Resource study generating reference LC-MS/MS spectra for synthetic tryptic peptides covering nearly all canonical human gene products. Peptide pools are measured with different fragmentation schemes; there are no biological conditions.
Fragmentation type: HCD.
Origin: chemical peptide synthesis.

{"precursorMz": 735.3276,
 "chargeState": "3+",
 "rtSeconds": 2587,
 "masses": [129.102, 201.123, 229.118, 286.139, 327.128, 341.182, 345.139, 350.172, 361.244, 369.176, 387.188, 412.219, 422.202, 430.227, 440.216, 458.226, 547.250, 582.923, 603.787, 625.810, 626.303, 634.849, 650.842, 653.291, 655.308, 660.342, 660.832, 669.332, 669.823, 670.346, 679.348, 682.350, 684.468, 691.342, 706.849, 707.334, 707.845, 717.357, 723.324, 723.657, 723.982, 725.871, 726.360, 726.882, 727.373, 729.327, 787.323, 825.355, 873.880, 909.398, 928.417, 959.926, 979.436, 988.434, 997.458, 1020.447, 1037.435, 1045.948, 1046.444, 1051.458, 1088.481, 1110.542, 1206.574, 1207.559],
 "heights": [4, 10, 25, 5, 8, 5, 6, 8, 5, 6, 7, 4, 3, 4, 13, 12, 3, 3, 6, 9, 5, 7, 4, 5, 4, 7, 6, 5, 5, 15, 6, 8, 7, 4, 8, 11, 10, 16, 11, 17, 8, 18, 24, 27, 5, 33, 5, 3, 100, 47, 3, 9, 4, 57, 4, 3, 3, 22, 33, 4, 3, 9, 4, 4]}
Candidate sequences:
1) LDGTAPAC[Carbamidomethyl]FHYC[Carbamidomethyl]RASFPSF (confidence 99%)
Modified residues: carbamidomethylation on C8 and carbamidomethylation on C12 | Molecular formula: C99H138N26O28S2 | Matched intensity: 56% | Bond coverage: 8 of 18 | Precursor neutral mass: 2202.961 Da | Residues the ladder does not order: A7-R13, A14-F16, P17-F19
Peaks accounted for: 201.123 (a2), 229.118 (b2), 286.139 (b3), 341.182 (int(TAPA)), 345.139 (int(DGTA)), 350.172 (y3), 369.176 (b4-H2O), 387.188 (b4), 430.227 (a5), 440.216 (b5-H2O), 458.226 (b5), 655.308 (y6), 729.327 (parent-H2O³⁺), 825.355 (y13²⁺), 873.880 (y14²⁺), 909.398 (y15²⁺), 959.926 (y16²⁺), 979.436 (y17-H2O²⁺), 988.434 (y17²⁺), 1037.435 (y18-NH3²⁺), 1045.948 (y18²⁺), 1046.444 (y18²⁺ iso1)